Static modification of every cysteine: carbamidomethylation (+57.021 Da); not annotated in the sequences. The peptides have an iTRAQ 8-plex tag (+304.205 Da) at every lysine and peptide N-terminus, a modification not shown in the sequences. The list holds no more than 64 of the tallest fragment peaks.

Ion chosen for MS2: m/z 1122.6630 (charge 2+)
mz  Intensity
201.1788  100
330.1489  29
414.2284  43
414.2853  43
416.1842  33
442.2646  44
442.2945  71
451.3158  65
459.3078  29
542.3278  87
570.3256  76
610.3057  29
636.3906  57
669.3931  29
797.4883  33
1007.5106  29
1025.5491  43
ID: HQVQIDHYLGLANK
ID confidence: 0.90
Modifications: only the fixed ones
Monoisotopic mass: 2243.2636 Da
Mass error: +21.3 ppm
Intensity explained: 48%
Cleavages seen: 6 of 13
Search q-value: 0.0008
Residues the ladder does not order: Q4-D6, H7-L11, A12-N13
Assigned peaks:
mz,ion
542.3278,a2+
570.3256,b2+
451.3158,y1+
636.3906,y3+
442.2646,b1+
1025.5491,b6+
669.3931,b3+

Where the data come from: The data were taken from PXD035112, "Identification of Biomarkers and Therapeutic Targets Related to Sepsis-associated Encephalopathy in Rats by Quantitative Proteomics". Sample from Rattus norvegicus. The sample: strain: Sprague-Dawley; material: whole brain tissue; time: 24 h after surgery; mixed groups: cecal ligation and puncture sepsis and sham surgery. Enzyme: trypsin. These spectra were measured on TripleTOF 5600.